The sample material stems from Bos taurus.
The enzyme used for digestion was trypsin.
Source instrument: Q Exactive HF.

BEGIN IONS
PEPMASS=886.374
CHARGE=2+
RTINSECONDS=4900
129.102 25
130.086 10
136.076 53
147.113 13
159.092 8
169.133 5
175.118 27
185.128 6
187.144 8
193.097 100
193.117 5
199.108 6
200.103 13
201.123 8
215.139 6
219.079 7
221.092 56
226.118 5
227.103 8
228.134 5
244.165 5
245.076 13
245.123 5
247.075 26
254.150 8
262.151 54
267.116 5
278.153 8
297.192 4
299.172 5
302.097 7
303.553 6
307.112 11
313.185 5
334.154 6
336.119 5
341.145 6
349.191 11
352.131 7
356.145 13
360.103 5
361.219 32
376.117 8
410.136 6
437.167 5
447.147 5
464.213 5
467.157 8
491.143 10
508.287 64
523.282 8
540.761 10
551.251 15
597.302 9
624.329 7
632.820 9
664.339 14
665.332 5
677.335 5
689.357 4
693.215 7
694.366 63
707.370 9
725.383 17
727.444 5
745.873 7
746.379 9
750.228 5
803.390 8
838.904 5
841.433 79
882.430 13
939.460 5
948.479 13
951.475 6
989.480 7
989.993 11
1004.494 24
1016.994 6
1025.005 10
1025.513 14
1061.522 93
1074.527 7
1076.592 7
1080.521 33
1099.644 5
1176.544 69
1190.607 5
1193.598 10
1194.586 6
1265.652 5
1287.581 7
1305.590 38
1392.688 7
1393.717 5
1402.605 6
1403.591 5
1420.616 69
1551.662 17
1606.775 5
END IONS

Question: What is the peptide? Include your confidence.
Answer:
1) GYMDEDGYFWFVSR - 99%

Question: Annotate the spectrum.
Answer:
136.076 Imm-Y
159.092 Imm-W
175.118 y1
193.097 a2
219.079 internal MD-CO
221.092 b2
245.076 internal DE
245.123 y2-NH3
247.075 internal MD
262.151 y2
302.097 internal EDG
334.154 internal FW
336.119 internal DGY
352.131 b3
360.103 internal DED
361.219 y3
376.117 internal MDE
410.136 internal YMD
467.157 b4
491.143 internal MDED
508.287 y4
677.335 y5-NH3
693.215 b6-H2O
694.366 y5
841.433 y6
1004.494 y7
1061.522 y8
1176.544 y9
1287.581 y10-H2O
1305.590 y10
1402.605 y11-H2O
1403.591 y11-NH3
1420.616 y11
1551.662 y12

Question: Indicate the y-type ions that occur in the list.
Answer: y1, y2, y3, y4, y5, y6, y7, y8, y9, y10, y11 and y12.

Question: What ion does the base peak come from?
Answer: The peak at m/z 193.097 is assigned to a2, which represents the first 2 residues (GY), charge 1+, minus CO.

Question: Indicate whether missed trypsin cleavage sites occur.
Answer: No site was missed.